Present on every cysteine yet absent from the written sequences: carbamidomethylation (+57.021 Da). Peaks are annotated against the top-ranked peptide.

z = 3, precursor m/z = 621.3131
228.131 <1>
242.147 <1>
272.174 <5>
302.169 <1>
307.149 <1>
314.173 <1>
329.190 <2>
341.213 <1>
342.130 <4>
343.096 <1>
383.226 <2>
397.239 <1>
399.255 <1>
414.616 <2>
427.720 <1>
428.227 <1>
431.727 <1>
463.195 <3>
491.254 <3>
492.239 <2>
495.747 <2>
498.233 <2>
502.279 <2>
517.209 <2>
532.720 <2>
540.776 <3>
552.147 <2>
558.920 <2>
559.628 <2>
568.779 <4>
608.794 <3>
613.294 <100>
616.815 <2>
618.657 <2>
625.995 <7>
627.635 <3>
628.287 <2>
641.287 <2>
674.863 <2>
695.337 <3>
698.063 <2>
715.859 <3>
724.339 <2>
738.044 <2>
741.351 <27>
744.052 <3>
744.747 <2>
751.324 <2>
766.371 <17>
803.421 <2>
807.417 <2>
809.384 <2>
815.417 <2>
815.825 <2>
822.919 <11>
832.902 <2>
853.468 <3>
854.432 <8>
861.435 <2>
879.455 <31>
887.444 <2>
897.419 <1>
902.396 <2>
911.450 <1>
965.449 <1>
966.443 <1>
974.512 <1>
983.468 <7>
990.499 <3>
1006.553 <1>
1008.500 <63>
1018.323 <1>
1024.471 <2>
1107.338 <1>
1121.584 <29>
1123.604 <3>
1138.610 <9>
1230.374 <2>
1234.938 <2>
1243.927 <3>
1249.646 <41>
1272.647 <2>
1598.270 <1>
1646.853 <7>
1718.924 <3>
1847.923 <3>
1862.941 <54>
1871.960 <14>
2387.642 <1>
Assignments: {"242.15": "int(LQ)", "272.17": "y2", "307.15": "y5²⁺", "314.17": "int(AIE)", "342.13": "int(PED)", "427.72": "y7²⁺", "463.20": "b4-H2O", "492.24": "y8²⁺", "495.75": "b8-H2O²⁺", "498.23": "y4-H2O", "613.29": "y5", "616.82": "b10-NH3²⁺", "695.34": "b5", "741.35": "y6", "766.37": "b6", "854.43": "y7", "861.44": "b7-H2O", "879.46": "b7", "966.44": "y8-NH3", "983.47": "y8", "990.50": "b8-H2O", "1008.50": "b8", "1121.58": "b9", "1249.65": "b10"}
Rank 1: EHVDK(hib)AIELQPEDPR
Assignment confidence: probable, 90%
Modifications: hydroxyisobutyrylation on K5
Theoretical neutral mass: 1860.9218 Da
Intensity explained: 62%
Backbone bonds with an ion: 7 of 14
Taxon: Mus musculus
Measured neutral mass: 1860.917 Da
Order not shown by the fragments: E1-K5, P11-D13, P14-R15

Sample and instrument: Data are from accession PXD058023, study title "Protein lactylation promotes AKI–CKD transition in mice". Sample source (organism): Mus musculus. Sample conditions: material: kidney. The peptides result from digestion with trypsin. Instrument for these spectra: timsTOF Pro. Where isotope peaks gave a fragment's charge, it was converted to its singly charged m/z.